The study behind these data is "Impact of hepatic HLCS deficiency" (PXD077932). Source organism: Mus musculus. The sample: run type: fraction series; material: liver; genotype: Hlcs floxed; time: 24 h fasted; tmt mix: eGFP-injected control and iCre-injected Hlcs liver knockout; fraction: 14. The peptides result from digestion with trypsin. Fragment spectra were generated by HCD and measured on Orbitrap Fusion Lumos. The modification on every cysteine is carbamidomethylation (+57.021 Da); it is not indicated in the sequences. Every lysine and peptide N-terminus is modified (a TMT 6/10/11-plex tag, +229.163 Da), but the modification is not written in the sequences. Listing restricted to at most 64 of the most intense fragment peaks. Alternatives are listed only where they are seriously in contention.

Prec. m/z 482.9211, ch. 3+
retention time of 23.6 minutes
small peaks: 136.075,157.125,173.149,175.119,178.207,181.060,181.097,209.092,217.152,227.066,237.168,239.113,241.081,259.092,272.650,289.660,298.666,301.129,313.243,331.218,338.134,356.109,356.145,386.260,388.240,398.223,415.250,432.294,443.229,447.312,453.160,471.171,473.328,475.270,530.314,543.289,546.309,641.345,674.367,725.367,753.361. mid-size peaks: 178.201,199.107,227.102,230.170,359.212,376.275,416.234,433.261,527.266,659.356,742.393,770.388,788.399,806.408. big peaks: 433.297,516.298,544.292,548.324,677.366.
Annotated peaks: 199.11 int. PE-CO; 209.09 int. PE-H2O; 217.15 y2++; 227.10 int. PE; 230.17 tag ion; 241.08 int. EE-H2O; 259.09 int. EE; 331.22 a1; 338.13 int. PEE-H2O; 356.15 int. PEE; 359.21 b1; 376.28 y1; 388.24 a2; 398.22 b2-H2O; 416.23 b2; 433.30 y2; 443.23 y6-H2O++; 471.17 int. PEED; 516.30 a3; 527.27 b3-NH3; 530.31 y3-H2O; 544.29 b3; 548.32 y3; 641.35 b4; 659.36 y4-H2O; 677.37 y4; 742.39 a5; 753.36 b5-NH3; 770.39 b5; 788.40 y5-H2O; 806.41 y5
ID: EGQPEEDGK
How sure: 99%
Explained intensity: 84%; Bonds covered: 8 of 8; Stretches of unproven order: none